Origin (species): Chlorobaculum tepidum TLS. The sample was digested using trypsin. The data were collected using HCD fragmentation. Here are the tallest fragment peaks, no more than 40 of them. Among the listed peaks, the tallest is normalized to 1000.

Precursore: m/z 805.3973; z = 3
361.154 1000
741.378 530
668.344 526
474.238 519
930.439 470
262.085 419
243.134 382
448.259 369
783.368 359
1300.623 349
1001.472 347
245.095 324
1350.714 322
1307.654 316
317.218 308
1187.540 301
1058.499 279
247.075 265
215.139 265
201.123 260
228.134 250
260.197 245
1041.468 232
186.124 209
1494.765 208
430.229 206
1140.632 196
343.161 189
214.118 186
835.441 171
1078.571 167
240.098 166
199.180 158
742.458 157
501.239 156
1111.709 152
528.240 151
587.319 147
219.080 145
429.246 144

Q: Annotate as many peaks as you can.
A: int(NV-CO) at 186.124; int(NV) at 214.118; int(LE-CO) at 215.139; int(LE) at 243.134; y2 at 260.197; b2 at 262.085; y3 at 317.218; b3 at 361.154; y4 at 448.259; b4 at 474.238; b5 at 587.319; y6 at 668.344; y7 at 783.368; y8 at 930.439; b9 at 1001.472; y9-NH3 at 1041.468; y9 at 1058.499; y10 at 1187.540; y11 at 1300.623

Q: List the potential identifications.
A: M(ox)NVLIDQNGILEQFDGYMGLK (prob. 99%)

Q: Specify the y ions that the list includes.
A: y2, y3, y4, y6, y7, y8, y9, y10 and y11.

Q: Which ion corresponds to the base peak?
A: m/z: 361.154 | Ion: b3 | Description: the first 3 residues (MNV), charge 1+